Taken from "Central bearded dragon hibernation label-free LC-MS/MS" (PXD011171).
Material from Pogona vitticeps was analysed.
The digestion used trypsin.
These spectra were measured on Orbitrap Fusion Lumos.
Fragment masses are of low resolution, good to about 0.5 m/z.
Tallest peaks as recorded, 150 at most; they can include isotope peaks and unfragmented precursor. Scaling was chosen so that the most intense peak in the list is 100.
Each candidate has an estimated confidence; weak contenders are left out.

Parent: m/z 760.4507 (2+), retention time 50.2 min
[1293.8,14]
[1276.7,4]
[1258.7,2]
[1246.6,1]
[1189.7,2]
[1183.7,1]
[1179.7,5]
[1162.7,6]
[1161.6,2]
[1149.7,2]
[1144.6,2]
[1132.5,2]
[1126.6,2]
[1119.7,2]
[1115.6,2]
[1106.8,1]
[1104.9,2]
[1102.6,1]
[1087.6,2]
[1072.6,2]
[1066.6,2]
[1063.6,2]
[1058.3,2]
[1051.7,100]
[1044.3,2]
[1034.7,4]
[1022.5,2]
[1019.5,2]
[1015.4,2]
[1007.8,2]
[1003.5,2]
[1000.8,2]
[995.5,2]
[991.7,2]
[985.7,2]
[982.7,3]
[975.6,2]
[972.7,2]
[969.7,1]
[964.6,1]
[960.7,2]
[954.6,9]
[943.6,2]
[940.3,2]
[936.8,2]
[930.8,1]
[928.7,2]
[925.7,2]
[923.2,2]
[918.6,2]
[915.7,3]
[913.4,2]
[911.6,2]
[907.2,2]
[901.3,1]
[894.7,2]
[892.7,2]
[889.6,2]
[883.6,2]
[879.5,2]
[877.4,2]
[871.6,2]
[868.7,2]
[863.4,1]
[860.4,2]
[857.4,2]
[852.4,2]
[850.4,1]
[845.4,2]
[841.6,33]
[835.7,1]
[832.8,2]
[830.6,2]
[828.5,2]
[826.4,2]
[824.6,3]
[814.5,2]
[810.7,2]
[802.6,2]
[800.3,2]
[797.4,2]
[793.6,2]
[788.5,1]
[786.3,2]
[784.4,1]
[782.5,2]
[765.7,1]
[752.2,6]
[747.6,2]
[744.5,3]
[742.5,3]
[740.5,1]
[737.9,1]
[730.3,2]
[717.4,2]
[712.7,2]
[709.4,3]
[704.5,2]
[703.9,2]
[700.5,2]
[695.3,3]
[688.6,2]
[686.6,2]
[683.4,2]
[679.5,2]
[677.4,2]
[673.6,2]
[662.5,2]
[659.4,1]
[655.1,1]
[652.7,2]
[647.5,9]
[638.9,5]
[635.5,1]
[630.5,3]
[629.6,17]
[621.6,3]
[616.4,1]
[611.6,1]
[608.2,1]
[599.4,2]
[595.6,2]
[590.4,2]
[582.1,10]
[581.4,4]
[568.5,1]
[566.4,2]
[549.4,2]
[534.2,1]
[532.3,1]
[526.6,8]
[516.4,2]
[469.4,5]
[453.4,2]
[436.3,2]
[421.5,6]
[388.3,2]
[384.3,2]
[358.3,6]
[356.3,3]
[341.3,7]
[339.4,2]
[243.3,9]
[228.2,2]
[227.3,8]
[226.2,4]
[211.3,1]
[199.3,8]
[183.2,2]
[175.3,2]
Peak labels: 516.4 y4 | 629.6 y5 | 744.5 y6 | 841.6 y7 | 421.5 y7²⁺ | 954.6 y8 | 1051.7 y9 | 526.6 y9²⁺ | 1179.7 y10 | 1293.8 y11 | 647.5 y11²⁺ | 227.3 b2 | 341.3 b3 | 469.4 b4 | 679.5 b6 | 824.6 y7-NH3 | 1034.7 y9-NH3 | 1162.7 y10-NH3 | 581.4 y10-H2O²⁺ | 1276.7 y11-NH3 | 199.3 a2 | 630.5 y5 13C
What it could be:
  LINQPLPDLKNVR (prob. 99%)
Modifications: none | Precursor mass error: -0.9 ppm | Bond coverage: 8 of 12 | Organism: Pogona vitticeps | Stretches of unproven order: K10-R13